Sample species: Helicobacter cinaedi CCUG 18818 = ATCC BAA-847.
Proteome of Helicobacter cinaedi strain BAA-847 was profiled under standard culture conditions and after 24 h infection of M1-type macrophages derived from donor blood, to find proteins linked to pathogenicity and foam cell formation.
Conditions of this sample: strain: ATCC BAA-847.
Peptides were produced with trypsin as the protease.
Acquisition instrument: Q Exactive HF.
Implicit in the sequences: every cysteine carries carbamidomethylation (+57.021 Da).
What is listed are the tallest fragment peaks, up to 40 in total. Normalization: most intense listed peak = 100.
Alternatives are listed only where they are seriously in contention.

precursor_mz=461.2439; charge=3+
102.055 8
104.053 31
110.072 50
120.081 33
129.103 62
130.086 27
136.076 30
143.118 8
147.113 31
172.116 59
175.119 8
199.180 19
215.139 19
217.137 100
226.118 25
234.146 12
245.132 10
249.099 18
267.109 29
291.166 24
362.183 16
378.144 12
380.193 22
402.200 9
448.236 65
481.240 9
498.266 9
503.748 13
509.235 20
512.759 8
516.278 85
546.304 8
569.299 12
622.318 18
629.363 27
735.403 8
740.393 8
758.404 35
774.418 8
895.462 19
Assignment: MILEHELPQGSK, 0.99
Modified residues: none
Precursor error: +2.0 ppm
Protein: ATP phosphoribosyltransferase (HCBAA847_2137, A0AAI8MPF1)
Location: 1-12
Taxon: Helicobacter cinaedi
Order not shown by the fragments: M1-I2, P8-Q9
Identified fragments: 102.055 [imm. E] | 104.053 [imm. M] | 110.072 [imm. H] | 129.103 [y1-H2O+] | 130.086 [y1-NH3+] | 147.113 [y1+] | 217.137 [a2+] | 226.118 [internal PQ] | 234.146 [y2+] | 245.132 [b2+] | 249.099 [internal EH-H2O] | 267.109 [internal EH] | 291.166 [y3+] | 362.183 [internal LEH-H2O] | 380.193 [internal LEH] | 402.200 [y4-NH3+] | 448.236 [y8++] | 498.266 [y5-H2O+] | 503.748 [y9-H2O++] | 509.235 [internal LEHE] | 512.759 [y9++] | 516.278 [y5+] | 569.299 [y10++] | 629.363 [y6+] | 740.393 [y7-H2O+] | 758.404 [y7+] | 895.462 [y8+]